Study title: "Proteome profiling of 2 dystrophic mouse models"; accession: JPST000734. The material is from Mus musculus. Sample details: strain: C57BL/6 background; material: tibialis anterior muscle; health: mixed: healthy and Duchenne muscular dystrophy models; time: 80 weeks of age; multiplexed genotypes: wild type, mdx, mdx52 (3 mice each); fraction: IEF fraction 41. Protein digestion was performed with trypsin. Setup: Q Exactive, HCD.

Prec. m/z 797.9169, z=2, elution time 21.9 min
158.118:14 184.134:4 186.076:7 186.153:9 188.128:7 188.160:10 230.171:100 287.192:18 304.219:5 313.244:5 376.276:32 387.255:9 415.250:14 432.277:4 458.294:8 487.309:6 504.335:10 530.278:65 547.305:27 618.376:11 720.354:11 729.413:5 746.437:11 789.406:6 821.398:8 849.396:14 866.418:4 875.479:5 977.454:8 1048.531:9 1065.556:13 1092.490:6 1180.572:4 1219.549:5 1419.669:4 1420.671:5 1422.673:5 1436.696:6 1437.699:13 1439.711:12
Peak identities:
y1: 376.276
y2: 504.335
y3: 618.376
y4: 746.437
y5: 875.479
y6: 1065.556
y7: 1180.572
b1: 287.192
b2: 415.250
b3: 530.278
b4: 720.354
b5: 849.396
b6: 977.454
b8: 1219.549
y2-NH3: 487.309
y4-NH3: 729.413
y6-NH3: 1048.531
a2: 387.255
a5: 821.398
precursor-NH3++: 789.406
cleaved tag: 230.171
Possible identities:
#1 (+229.16)-GQDW(+3.99)EQNQK(+229.16) 90%
Molecular formula: C62[13C]8H109N17[15N]2O23; Monoisotopic mass: 1593.8153 Da; Explained intensity: 70%; Bonds covered: 8 of 8; Source protein: Deaminated glutathione amidase (Nit1, Q8VDK1); Protein positions: 129-137; Organism: Mus musculus